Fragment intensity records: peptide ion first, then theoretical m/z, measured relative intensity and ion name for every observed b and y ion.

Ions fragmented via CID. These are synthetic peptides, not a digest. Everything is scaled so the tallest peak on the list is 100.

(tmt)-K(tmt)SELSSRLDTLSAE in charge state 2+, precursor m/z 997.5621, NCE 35
587.428 8 b1
623.880 7 b7^2
635.288 2 y6
674.460 3 b2
680.422 6 b8^2
737.935 100 b9^2
788.459 9 b10^2
803.503 12 b3
845.001 9 b11^2
888.517 19 b12^2
904.473 3 y8
916.587 7 b4
924.036 32 b13^2
1078.537 4 y10
1090.651 1 b6
1191.622 9 y11
1246.752 2 b7
1320.664 3 y12
1359.836 1 b8
1407.696 9 y13
1474.863 2 b9

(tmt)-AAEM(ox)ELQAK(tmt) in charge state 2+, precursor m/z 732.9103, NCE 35
376.276 50 y1
447.313 50 y2
501.287 100 b3
575.371 50 y3
688.456 50 y4

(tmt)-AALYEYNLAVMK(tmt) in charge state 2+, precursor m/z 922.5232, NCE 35
301.207 26 b1
372.244 53 b2
376.276 43 y1
485.328 67 b3
507.316 73 y2
606.385 49 y3
648.392 49 b4
677.422 63 y4
680.363 2 y9^2
736.905 2 y10^2
772.423 4 y11^2
777.434 100 b5
790.506 31 y5
904.549 47 y6
940.498 32 b6
1054.541 56 b7
1067.612 72 y7
1167.625 53 b8
1196.655 54 y8
1238.662 60 b9
1337.730 47 b10
1359.718 62 y9
1468.771 17 b11
1472.802 24 y10
1543.839 22 y11

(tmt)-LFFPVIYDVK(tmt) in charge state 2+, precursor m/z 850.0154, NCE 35
343.254 19 b1
376.276 10 y1
475.344 47 y2
490.323 36 b2
590.371 7 y3
605.358 3 y8^2
637.391 56 b3
734.444 3 b4
753.434 23 y4
833.512 14 b5
866.518 13 y5
946.596 14 b6
965.587 2 y6
1062.640 100 y7
1109.660 5 b7
1209.708 29 y8
1224.687 38 b8
1323.755 7 b9
1356.776 27 y9